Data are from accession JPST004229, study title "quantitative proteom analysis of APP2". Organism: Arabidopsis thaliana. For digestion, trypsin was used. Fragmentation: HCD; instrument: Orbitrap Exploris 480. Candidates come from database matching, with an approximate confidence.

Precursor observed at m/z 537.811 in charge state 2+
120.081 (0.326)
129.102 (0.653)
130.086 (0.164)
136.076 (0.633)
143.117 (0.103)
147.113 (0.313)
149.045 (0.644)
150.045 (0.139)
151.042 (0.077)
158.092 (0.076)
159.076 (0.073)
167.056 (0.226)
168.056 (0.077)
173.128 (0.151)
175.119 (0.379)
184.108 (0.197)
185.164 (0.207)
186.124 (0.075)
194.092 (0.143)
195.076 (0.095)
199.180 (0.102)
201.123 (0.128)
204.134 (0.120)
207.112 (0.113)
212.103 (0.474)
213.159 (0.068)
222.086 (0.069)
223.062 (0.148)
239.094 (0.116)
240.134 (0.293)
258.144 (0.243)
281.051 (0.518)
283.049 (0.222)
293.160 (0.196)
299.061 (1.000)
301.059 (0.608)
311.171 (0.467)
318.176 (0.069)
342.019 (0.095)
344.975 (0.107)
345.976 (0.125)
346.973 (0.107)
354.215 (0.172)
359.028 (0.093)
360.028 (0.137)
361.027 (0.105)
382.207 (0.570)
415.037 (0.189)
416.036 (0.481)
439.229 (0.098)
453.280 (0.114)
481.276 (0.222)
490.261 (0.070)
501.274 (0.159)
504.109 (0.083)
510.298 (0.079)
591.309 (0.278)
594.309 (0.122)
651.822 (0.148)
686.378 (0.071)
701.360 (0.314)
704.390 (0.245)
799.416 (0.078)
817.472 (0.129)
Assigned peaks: y1-H2O at 129.10 | y1-NH3 at 130.09 | y1 at 147.11 | y2-H2O at 186.12 | y2 at 204.13 | b3-H2O at 240.13 | b3 at 258.14 | y3 at 318.18 | y5 at 490.26 | y6 at 591.31 | y7-H2O at 686.38 | y7 at 704.39 | y8 at 817.47
Call: GSILITTANGK
Posterior probability: 90%
Competing matches: none in contention
Theoretical neutral mass: 1073.6081 Da | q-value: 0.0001 | Precursor neutral mass: 1073.607 Da | Residues whose order the peaks leave open: G1-I3, T7-A8